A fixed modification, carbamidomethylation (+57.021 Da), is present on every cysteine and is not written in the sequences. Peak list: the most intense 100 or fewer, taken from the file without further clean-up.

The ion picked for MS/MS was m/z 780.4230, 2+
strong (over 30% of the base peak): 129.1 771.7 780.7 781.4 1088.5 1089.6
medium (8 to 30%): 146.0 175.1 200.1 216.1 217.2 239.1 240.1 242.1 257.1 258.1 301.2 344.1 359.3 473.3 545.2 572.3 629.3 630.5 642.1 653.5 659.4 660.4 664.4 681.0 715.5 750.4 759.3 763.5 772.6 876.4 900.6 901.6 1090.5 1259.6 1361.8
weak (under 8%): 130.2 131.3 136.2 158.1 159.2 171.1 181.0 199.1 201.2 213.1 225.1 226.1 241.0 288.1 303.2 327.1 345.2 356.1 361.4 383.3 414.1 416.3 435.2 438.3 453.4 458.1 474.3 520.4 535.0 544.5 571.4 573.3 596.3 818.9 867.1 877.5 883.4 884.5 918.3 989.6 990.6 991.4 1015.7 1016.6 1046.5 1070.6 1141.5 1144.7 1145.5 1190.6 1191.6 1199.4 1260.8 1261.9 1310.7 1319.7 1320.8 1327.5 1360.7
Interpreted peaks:
- y1, 175.1
- y2, 303.2
- y4, 473.3
- y5, 572.3
- y6, 659.4
- y8, 900.6
- y9, 1015.7
- y10, 1144.7
- y11, 1259.6
- y11 2+, 630.5
- y12, 1360.7
- y12 2+, 681.0
- b2, 200.1
- b3, 301.2
- b5, 545.2
- y1-NH3, 158.1
- b8-H2O, 883.4
- b10-NH3, 1070.6
- parent-H2O 2+, 771.7
- y8 isotope, 901.6
Proposed sequence: AKTDEDKLSVGLQR
Match confidence: near certain
Could also be: n/a
Elemental formula: C65H114N20O24
Calculated monoisotopic mass: 1558.8315 Da
Mass error: -0.0 ppm
Backbone bonds with an ion: 10 of 13
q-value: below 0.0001
From protein: Elongation factor G-like protein (MSMEG_6535, A0R6G0)

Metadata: Sample origin: Mycolicibacterium smegmatis. Experimental condition: material: whole cells; medium: Middlebrook 7H9; time: mid-exponential phase (OD600 0.8); genotype: nagA deletion mutant. Enzyme used for proteolysis: trypsin. Instrument: Orbitrap Fusion. Fragments were measured at unit resolution, so match them within 0.5 m/z.